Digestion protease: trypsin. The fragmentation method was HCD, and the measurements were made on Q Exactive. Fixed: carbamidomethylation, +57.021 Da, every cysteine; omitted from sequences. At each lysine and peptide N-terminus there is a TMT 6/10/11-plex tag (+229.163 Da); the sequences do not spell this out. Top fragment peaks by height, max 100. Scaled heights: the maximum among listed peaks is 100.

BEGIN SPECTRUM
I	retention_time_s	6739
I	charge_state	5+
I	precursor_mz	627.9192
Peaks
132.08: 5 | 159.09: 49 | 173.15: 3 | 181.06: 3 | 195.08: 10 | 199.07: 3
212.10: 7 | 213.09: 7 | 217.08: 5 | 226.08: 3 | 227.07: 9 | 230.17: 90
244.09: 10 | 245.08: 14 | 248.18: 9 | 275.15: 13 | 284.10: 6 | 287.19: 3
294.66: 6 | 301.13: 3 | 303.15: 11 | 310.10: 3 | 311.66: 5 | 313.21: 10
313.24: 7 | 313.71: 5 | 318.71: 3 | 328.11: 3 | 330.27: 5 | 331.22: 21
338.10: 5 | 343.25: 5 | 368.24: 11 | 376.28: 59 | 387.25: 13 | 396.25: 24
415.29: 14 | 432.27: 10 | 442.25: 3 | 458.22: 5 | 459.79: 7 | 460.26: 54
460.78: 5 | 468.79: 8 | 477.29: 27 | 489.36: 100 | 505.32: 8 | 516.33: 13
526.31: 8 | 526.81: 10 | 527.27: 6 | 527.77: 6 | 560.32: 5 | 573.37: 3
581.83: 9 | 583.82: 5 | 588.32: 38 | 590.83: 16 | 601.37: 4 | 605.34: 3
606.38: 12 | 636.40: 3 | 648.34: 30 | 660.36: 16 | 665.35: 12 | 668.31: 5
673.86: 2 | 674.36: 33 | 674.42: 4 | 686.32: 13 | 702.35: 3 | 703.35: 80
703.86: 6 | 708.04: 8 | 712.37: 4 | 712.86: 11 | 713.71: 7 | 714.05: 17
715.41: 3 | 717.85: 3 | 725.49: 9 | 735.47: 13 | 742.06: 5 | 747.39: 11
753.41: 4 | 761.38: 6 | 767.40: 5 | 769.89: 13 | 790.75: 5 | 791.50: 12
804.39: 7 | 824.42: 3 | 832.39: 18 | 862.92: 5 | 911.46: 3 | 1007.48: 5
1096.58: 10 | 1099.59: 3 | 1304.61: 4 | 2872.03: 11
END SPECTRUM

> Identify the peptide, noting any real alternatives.
TEQDETGKWNEDEDQM(+15.99)VHLK, probability 0.90

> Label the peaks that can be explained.
159.09 = immonium W, 217.08 = internal DE-CO, 227.07 = internal DE-H2O, 230.17 = whole tag, 244.09 = internal QD, 245.08 = internal DE, 301.13 = internal WN, 313.71 = y3++, 331.22 = b1, 376.28 = y1, 415.29 = internal GK, 432.27 = a2, 442.25 = b2-H2O, 460.26 = b2, 489.36 = y2, 516.33 = internal TGK, 560.32 = a3, 588.32 = b3, 601.37 = internal GKW, 665.35 = b8-H2O++, 674.36 = b8++, 686.32 = b4-NH3, 703.35 = b4, 715.41 = internal GKWN, 725.49 = y4, 767.40 = b9++, 804.39 = a5, 824.42 = b10++, 832.39 = b5

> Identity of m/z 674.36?
Peak at m/z 674.36, assigned b8++: the first 8 residues (TEQDETGK), charge 2+.

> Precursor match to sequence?
Referenced to the computed m/z of 627.9160, the error is +5.1 ppm.

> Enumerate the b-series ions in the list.
b1, b2, b3, b4, b5, b8, b9 and b10.

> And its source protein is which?
Dihydropyrimidine dehydrogenase [NADP(+)] (DPYD, Q12882), residues 411 to 430.